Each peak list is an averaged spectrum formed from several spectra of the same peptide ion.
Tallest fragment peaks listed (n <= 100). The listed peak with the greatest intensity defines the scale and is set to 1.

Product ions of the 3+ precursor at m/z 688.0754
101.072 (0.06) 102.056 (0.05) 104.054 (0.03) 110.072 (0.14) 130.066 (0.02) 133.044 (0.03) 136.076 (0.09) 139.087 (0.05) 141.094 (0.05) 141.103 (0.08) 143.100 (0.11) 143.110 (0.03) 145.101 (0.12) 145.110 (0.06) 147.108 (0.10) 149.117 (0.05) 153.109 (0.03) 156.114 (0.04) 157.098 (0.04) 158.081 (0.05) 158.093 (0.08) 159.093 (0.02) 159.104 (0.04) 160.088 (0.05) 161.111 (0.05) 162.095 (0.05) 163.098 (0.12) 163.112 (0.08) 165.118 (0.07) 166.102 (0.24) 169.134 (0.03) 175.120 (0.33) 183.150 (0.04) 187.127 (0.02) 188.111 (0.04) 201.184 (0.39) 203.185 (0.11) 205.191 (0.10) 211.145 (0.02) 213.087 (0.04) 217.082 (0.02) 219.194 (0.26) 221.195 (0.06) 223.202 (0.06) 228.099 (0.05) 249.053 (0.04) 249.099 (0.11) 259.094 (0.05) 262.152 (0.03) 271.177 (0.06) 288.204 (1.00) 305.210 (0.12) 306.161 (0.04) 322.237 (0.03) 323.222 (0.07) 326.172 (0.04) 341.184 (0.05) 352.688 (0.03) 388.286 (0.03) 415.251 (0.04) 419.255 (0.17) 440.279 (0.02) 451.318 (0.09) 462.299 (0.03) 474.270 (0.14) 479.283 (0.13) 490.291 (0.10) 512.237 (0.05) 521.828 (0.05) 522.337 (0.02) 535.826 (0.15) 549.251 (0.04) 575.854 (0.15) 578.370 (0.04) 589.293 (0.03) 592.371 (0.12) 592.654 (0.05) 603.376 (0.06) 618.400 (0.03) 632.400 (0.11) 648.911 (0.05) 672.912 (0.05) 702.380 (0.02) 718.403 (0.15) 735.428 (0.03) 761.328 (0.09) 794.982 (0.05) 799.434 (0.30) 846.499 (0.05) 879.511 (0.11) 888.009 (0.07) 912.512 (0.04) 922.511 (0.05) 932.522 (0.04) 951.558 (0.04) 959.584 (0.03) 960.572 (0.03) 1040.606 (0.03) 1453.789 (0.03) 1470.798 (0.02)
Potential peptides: {"[+304.2054]-NALDK[+304.2054]IPLDADLR": "high, 99%"}
Molecular formula: C77[13C]14H156N24[15N]2O27 | Monoisotopic mass: 2061.2044 Da | Explained intensity: 40% | Bonds covered: 11 of 12 | Species: Escherichia coli | Residues whose order the peaks leave open: A10-D11
Peak identities:
158.09: y1-NH3
159.09: y1-NH3 iso1
175.12: y1
271.18: y2-NH3
288.20: y2
305.21: cleaved tag
326.17: int(PLD)
419.26: b1
462.30: a2
474.27: y4
490.29: b2
512.24: int(PLDAD)
575.85: b5^2+
589.29: y5
603.38: b3
632.40: b6^2+
672.91: y9^2+
702.38: y6
718.40: b4
794.98: b9^2+
799.43: y7
879.51: b11-NH3^2+
888.01: b11^2+
912.51: y8

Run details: Species of origin: Escherichia coli. The fragments were produced by HCD.